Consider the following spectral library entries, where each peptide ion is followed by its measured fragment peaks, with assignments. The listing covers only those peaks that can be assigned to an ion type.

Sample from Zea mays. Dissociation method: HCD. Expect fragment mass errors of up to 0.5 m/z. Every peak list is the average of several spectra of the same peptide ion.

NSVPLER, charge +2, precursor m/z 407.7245
514.22 = 100 [y4+]
175.17 = 30 [y1+]
515.22 = 25 [y4+ isotope]
257.68 = 20 [y4++]
202.08 = 15 [b2+]
174.06 = 15 [a2+]
497.16 = 12 [y4-NH3+]
613.29 = 12 [y5+]
283.07 = 12 [b3-H2O+]
417.14 = 11 [y3+]
157.01 = 9 [y1-H2O+]
301.08 = 9 [b3+]
304.18 = 6 [y2+]
700.34 = 6 [y6+]
287.08 = 6 [y2-NH3+]
614.31 = 5 [y5+ isotope]
498.13 = 4 [y4-NH3+ isotope]
400.15 = 3 [y3-NH3+]
Estimated confidence: secure

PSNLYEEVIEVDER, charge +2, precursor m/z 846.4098
1280.69 = 100 [y10+]
1117.64 = 91 [y9+]
299.19 = 85 [b3+]
1281.67 = 71 [y10+ isotope]
1118.62 = 52 [y9+ isotope]
988.58 = 52 [y8+]
760.49 = 47 [y6+]
384.28 = 47 [a4+]
989.61 = 27 [y8+ isotope]
547.38 = 23 [a5+]
419.26 = 17 [y3+]
1393.79 = 17 [y11+]
575.44 = 14 [b5+]
1507.88 = 13 [y12+]
1594.90 = 12 [y13+]
1099.62 = 12 [y9-H2O+]
558.35 = 9 [b5-NH3+]
970.58 = 8 [y8-H2O+]
Estimated confidence: secure

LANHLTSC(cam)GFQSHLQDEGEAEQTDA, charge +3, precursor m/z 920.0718
1063.31 = 100 [b19++]
1098.83 = 56 [b20++]
549.37 = 34 [b5+]
998.78 = 34 [b18++]
905.61 = 32 [b16++]
1163.29 = 30 [b21++]
970.30 = 30 [b17++]
848.15 = 17 [b15++]
436.27 = 17 [b4+]
521.38 = 15 [a5+]
205.08 = 14 [y2+]
727.41 = 13 [b13++]
306.25 = 12 [y3+]
408.29 = 12 [a4+]
1054.19 = 11 [b19-H2O++]
1227.21 = 9 [b22++]
1229.62 = 9 [b11+]
550.38 = 8 [b5+ isotope]
434.26 = 8 [y4+]
185.11 = 8 [b2+]
1101.63 = 8 [b10+]
Estimated confidence: secure